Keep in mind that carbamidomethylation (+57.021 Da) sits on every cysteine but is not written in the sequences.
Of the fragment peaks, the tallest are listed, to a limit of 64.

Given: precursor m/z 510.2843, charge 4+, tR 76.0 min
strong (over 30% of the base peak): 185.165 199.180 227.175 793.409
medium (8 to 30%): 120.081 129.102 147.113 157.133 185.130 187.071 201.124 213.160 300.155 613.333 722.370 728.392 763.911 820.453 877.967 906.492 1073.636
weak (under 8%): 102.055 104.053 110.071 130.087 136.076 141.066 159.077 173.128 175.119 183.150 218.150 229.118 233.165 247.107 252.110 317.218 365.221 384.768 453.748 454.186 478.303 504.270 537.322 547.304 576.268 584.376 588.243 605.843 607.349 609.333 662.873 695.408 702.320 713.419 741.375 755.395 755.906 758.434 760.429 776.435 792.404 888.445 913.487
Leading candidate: VLADLAMNHPEAFKAIVAK
Conf.: very strong, 99%
Competing matches: none found
Mods: none
Theoretical neutral mass: 2037.1081 Da
Error: -0.0 ppm
Share of listed intensity explained: 39%
Bond coverage: 10 of 18
Observed mass: 2037.108 Da
Residues the ladder does not order: V1-L2, N8-H9, P10-I16
Peak identities: E immonium at 102.055, M immonium at 104.053, H immonium at 110.071, F immonium at 120.081, y1-H2O at 129.102, y1-NH3 at 130.087, y1 at 147.113, a2 at 185.165, y2-NH3 at 201.124, b2 at 213.160, y2 at 218.150, LAD internal at 300.155, y3 at 317.218, AMNH internal at 454.186, y10++ at 537.322, y15+++ at 547.304, y12++ at 662.873, y13++ at 728.392, y14-NH3++ at 755.395, y14++ at 763.911, y15++ at 820.453, y16++ at 877.967, y17++ at 913.487, y10 at 1073.636
Further peaks fit a co-eluting peptide: ILADELFAK, 2+, precursor 510.29. Ions: b2 at 227.175, y3 at 365.221, y4 at 478.303, y5 at 607.349, y6 at 722.370, y7 at 793.409, y8 at 906.492

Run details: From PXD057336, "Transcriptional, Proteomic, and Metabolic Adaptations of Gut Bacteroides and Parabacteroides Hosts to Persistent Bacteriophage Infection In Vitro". The proteins were cleaved with trypsin. Setup: Orbitrap Exploris 480, HCD.